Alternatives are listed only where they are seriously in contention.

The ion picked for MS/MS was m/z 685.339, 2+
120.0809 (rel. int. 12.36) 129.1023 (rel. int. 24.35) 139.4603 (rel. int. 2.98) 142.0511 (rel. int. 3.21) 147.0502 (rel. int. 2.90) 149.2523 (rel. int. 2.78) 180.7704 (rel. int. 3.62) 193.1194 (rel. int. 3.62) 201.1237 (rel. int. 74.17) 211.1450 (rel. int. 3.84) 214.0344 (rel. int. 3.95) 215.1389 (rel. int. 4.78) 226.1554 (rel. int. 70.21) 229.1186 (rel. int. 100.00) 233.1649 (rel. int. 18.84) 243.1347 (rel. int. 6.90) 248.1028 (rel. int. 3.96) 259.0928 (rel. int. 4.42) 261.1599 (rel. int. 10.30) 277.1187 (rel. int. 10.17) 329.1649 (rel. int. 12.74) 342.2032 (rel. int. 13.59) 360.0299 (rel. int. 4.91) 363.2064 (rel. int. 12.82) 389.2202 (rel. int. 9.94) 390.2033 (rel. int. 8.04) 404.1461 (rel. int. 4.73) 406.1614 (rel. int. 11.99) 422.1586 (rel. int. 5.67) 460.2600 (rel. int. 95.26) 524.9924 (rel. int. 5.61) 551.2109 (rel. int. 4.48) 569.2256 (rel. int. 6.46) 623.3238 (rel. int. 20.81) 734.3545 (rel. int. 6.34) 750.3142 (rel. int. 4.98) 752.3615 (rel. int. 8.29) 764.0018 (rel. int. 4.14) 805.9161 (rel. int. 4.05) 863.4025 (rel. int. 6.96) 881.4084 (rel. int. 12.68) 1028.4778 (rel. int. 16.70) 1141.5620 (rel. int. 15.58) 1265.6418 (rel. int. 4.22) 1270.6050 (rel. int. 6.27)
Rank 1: VELFEEYPKCL (secure, 99%)
Chemical formula: C64H96N12O19S
Monoisotopic mass: 1368.6635 Da
Explained intensity: 87%
Backbone bonds with an ion: 8 of 10
Source protein: Large ribosomal subunit protein uL10 (rplp-0, Q93572)
Observed mass: 1368.663 Da
Matched peaks:
120.0809 (rel. int. 12.36)(imm F) 129.1023 (rel. int. 24.35)(?) 139.4603 (rel. int. 2.98)(?) 142.0511 (rel. int. 3.21)(?) 147.0502 (rel. int. 2.90)(?) 149.2523 (rel. int. 2.78)(?) 180.7704 (rel. int. 3.62)(?) 193.1194 (rel. int. 3.62)(?) 201.1237 (rel. int. 74.17)(a2) 211.1450 (rel. int. 3.84)(?) 214.0344 (rel. int. 3.95)(?) 215.1389 (rel. int. 4.78)(EL-CO internal) 226.1554 (rel. int. 70.21)(PK internal) 229.1186 (rel. int. 100.00)(b2) 233.1649 (rel. int. 18.84)(LF-CO internal) 243.1347 (rel. int. 6.90)(EL internal) 248.1028 (rel. int. 3.96)(?) 259.0928 (rel. int. 4.42)(EE internal) 261.1599 (rel. int. 10.30)(LF internal) 277.1187 (rel. int. 10.17)(FE internal) 329.1649 (rel. int. 12.74)(PKC internal) 342.2032 (rel. int. 13.59)(b3) 360.0299 (rel. int. 4.91)(?) 363.2064 (rel. int. 12.82)(y3) 389.2202 (rel. int. 9.94)(YPK internal) 390.2033 (rel. int. 8.04)(ELF internal) 404.1461 (rel. int. 4.73)(EEY-H2O internal) 406.1614 (rel. int. 11.99)(FEE internal) 422.1586 (rel. int. 5.67)(EEY internal) 460.2600 (rel. int. 95.26)(y4) 524.9924 (rel. int. 5.61)(?) 551.2109 (rel. int. 4.48)(?) 569.2256 (rel. int. 6.46)(FEEY internal) 623.3238 (rel. int. 20.81)(y5) 734.3545 (rel. int. 6.34)(y6-H2O) 750.3142 (rel. int. 4.98)(?) 752.3615 (rel. int. 8.29)(y6) 764.0018 (rel. int. 4.14)(?) 805.9161 (rel. int. 4.05)(?) 863.4025 (rel. int. 6.96)(y7-H2O) 881.4084 (rel. int. 12.68)(y7) 1028.4778 (rel. int. 16.70)(y8) 1141.5620 (rel. int. 15.58)(y9) 1265.6418 (rel. int. 4.22)(?) 1270.6050 (rel. int. 6.27)(y10)

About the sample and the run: Source species: Caenorhabditis elegans. Sample conditions: strain: syp-4::ha(ie29); gfp::cosa-1(meIs8); genotype: HA-tagged SYP-4, GFP-tagged COSA-1; material: meiotic nuclei from germline; time: young adult (48 hours after L1); medium: peptone-enriched nematode growth medium with E. coli OP50; treatment: bait: anti-HA antibody (SYP-4::HA); extract: anti-HA immunoprecipitation, in-gel digestion. Peptides were generated by digestion with chymotrypsin.